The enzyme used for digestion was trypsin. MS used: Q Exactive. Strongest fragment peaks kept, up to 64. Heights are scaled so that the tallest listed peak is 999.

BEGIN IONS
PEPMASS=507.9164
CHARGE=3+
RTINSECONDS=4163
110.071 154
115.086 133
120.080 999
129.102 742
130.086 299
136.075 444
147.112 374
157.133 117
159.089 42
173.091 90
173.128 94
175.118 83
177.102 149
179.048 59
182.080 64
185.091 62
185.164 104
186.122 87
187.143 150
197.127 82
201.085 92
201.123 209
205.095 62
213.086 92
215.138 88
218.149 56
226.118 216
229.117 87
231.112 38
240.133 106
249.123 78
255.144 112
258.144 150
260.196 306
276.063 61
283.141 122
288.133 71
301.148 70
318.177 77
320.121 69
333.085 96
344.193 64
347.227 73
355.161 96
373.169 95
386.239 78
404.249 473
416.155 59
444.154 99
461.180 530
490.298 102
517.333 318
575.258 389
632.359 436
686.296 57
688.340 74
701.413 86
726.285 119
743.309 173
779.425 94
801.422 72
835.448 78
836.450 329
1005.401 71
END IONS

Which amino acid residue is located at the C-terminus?
Lysine (K).

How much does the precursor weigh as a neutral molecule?
By the relation M = (m/z − 1.00728) × 3, M is 1520.727 Da.

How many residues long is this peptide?
Residue count: 14.

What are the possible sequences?
* KGDC[Carbamidomethyl]PQGFDIGSIK | 0.99

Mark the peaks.
- 147.112: y1
- 260.196: y2
- 347.227: y3
- 404.249: y4
- 517.333: y5
- 632.359: y6
- 779.425: y7
- 836.450: y8
- 186.122: b2
- 301.148: b3
- 461.180: b4
- 686.296: b6
- 743.309: b7
- 1005.401: b9
- 129.102: y1-H2O
- 130.086: y1-NH3
- 386.239: y4-H2O
- 283.141: b3-H2O
- 444.154: b4-NH3
- 726.285: b7-NH3
- 173.128: internal-SI-CO
- 177.102: internal-GF-CO
- 201.123: internal-SI
- 205.095: internal-GF
- 226.118: internal-PQ
- 229.117: internal-DI
- 240.133: internal-IGS-H2O
- 258.144: internal-IGS
- 276.063: internal-DC[Carbamidomethyl]
- 320.121: internal-GFD
- 333.085: internal-GDC[Carbamidomethyl]
- 373.169: internal-DIGS
- 120.080: imm(F)